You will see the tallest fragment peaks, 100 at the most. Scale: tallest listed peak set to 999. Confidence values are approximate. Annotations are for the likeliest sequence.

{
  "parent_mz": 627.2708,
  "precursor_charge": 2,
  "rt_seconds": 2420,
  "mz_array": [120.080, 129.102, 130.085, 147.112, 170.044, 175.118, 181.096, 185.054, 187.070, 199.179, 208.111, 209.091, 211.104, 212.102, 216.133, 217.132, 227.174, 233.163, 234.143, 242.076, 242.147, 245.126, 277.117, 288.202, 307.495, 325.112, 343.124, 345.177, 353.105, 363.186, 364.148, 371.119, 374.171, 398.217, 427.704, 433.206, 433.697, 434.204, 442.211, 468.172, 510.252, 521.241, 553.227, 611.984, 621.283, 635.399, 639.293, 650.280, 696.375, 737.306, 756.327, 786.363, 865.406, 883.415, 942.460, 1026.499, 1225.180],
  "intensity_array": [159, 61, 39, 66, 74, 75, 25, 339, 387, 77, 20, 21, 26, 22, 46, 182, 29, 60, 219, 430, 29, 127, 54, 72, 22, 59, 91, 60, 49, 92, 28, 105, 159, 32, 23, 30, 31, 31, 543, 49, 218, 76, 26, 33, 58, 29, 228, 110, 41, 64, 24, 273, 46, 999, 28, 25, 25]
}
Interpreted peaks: y1 at 147.112, y2 at 234.143, y3 at 363.186, y4 at 510.252, y5 at 639.293, y6 at 786.363, y7 at 883.415, y7^2 at 442.211, b2 at 185.054, b3 at 242.076, b4 at 371.119, b5 at 468.172, y1-H2O at 129.102, y1-NH3 at 130.085, y2-H2O at 216.133, y3-H2O at 345.177, y5-H2O at 621.283, y7-H2O at 865.406, y7-H2O^2 at 433.206, y7-NH3^2 at 433.697, b4-H2O at 353.105, a4 at 343.124, internal-GE at 187.070, internal-PF-CO at 217.132, internal-PF at 245.126, internal-FE at 277.117, internal-FES at 364.148, internal-EPF at 374.171, internal-FEFE at 553.227, internal-PFEFE at 650.280, internal-PFEFES at 737.306, imm F at 120.080
Peptide call: SN[Ammonia-loss]GEPFEFESK - likely

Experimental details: Species: Caenorhabditis elegans. Protease for the digest: trypsin. Peptides were fragmented with HCD and the spectra were recorded on Orbitrap Exploris 480.